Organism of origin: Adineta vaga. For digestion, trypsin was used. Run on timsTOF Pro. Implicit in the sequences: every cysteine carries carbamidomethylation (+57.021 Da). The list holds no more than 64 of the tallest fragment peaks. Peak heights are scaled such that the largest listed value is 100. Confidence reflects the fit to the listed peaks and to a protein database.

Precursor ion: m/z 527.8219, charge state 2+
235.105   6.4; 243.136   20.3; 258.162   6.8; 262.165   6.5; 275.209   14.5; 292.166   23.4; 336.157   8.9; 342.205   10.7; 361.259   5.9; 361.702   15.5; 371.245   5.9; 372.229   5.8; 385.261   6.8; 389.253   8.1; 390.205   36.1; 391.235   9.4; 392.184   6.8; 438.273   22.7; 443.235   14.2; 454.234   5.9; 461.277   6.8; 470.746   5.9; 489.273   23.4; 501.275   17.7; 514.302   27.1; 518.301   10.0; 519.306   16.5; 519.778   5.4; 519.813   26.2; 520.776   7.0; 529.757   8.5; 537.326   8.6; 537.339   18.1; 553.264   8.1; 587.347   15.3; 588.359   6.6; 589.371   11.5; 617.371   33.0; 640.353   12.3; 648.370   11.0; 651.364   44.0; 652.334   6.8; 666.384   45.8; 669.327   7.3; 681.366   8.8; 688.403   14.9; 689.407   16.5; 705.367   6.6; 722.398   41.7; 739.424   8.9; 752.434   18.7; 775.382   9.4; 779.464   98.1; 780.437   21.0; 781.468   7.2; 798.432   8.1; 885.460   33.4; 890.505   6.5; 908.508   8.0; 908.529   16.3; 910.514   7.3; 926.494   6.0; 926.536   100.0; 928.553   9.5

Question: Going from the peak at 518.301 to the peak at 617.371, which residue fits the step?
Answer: The separation is 99.070, consistent with valine (V) at residue mass 99.068.

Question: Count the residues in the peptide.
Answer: Length: 8 residues.

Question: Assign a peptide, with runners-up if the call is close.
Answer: KFLEVYKK
ID confidence: 99%

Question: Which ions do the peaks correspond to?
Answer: 243.136 -> internal LE, 258.162 -> b2-H2O, 275.209 -> y2, 292.166 -> internal YK, 342.205 -> internal LEV, 361.259 -> a3, 371.245 -> b3-H2O, 372.229 -> b3-NH3, 389.253 -> b3, 390.205 -> internal FLE, 391.235 -> internal VYK, 392.184 -> internal EVY, 438.273 -> y3, 489.273 -> internal FLEV, 501.275 -> b4-NH3, 518.301 -> b4, 519.306 -> precursor-NH3²⁺, 537.339 -> y4, 589.371 -> a5, 617.371 -> b5, 648.370 -> y5-H2O, 666.384 -> y5, 752.434 -> a6, 779.464 -> y6, 780.437 -> b6, 890.505 -> b7-H2O, 908.529 -> b7, 926.536 -> y7

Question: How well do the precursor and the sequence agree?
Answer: Error in ppm: +6.6 (calculated m/z 527.8184).

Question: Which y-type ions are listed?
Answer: y2, y3, y4, y5, y6 and y7.